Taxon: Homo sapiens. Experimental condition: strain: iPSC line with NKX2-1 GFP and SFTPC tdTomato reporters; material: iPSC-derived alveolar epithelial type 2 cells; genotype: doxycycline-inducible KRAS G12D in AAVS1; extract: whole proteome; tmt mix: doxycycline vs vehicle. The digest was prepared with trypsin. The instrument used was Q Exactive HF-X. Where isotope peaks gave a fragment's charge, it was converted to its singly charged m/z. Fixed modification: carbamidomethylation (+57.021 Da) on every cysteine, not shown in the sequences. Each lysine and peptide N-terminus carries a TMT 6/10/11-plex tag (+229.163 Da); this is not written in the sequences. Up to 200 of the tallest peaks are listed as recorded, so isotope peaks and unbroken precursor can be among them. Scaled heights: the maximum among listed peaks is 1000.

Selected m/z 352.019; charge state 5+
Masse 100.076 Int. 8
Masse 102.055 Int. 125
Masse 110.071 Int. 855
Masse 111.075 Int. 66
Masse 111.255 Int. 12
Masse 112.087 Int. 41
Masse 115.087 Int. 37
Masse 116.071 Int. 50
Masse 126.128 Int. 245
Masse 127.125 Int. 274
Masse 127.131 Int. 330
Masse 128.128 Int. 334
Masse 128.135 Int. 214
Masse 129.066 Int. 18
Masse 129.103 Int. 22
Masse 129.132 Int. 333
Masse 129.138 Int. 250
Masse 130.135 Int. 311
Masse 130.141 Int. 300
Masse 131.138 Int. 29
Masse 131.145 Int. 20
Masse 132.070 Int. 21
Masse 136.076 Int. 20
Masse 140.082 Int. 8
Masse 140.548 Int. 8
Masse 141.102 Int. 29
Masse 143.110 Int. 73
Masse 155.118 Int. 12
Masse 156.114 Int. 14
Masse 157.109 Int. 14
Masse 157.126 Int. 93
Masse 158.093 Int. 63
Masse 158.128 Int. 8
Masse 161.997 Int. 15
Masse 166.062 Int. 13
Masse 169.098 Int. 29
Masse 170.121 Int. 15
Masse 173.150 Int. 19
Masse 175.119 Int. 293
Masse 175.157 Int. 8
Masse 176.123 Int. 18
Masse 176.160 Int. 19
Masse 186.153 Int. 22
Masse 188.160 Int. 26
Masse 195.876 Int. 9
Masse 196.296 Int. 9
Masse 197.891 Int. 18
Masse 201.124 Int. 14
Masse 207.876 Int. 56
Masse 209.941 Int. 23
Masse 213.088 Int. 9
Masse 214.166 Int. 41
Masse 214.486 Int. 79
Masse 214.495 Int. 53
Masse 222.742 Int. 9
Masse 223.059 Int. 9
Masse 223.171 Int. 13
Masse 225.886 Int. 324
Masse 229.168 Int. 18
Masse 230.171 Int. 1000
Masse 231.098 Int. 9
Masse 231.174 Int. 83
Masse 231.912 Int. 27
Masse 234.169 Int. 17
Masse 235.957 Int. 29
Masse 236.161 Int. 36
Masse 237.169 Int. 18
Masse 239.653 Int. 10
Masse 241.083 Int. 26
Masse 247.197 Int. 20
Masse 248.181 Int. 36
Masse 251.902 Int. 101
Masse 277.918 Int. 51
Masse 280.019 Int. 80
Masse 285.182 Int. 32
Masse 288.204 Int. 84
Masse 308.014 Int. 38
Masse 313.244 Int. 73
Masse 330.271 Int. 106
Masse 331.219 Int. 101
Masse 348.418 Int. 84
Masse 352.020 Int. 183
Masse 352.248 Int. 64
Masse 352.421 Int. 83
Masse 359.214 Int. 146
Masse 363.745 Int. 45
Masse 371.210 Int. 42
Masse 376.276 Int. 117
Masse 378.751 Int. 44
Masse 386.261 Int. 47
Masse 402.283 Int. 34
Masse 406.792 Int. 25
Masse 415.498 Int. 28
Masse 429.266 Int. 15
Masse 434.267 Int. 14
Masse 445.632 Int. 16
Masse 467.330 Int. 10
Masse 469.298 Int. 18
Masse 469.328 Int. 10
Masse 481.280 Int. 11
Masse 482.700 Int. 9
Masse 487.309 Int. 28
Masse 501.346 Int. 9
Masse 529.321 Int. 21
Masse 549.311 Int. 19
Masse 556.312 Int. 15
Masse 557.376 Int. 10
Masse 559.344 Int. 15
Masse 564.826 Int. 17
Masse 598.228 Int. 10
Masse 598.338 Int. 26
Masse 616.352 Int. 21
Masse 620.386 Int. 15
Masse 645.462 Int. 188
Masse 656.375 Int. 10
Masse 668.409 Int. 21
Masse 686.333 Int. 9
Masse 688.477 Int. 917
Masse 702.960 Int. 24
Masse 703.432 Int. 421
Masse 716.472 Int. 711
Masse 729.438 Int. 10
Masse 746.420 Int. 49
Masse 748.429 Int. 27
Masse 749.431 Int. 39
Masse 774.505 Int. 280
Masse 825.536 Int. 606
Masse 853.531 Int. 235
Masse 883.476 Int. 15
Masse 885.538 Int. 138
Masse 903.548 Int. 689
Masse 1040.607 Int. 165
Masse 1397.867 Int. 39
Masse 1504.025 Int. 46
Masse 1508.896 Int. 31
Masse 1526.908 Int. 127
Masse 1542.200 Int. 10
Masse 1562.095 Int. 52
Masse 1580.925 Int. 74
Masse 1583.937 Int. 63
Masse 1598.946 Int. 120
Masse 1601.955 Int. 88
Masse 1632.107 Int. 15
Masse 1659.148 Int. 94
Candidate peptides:
  EKHEEKLR | 99%
Modifications: only the fixed ones; Theoretical neutral mass: 1755.0612 Da; Matched intensity: 72%; Bonds covered: 7 of 7; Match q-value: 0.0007; Organism: Homo sapiens
Labelled peaks:
175.119	y1
288.204	y2
645.462	y3
774.505	y4
903.548	y5
1040.607	y6
1397.867	y7
359.214	b1
716.472	b2
853.531	b3
285.182	b3^3+
556.312	b5^2+
371.210	b5^3+
157.109	y1-H2O
158.093	y1-NH3
378.751	y4-H2O^2+
885.538	y5-H2O
331.219	a1
688.477	a2
825.536	a3
348.418	parent-H2O^5+
352.020	parent^5+
469.298	int EK-H2O
487.309	int EK
598.338	int EEK-H2O
616.352	int EEK
729.438	int EEKL
102.055	imm. E
110.071	imm. H
112.087	imm. R-NH3
230.171	whole tag
126.128	reporter
127.125	reporter
127.131	reporter
128.128	reporter
128.135	reporter
129.132	reporter
129.138	reporter
130.135	reporter
130.141	reporter
131.138	reporter
131.145	reporter
111.075	imm. H isotope
176.123	y1 isotope
231.174	whole tag isotope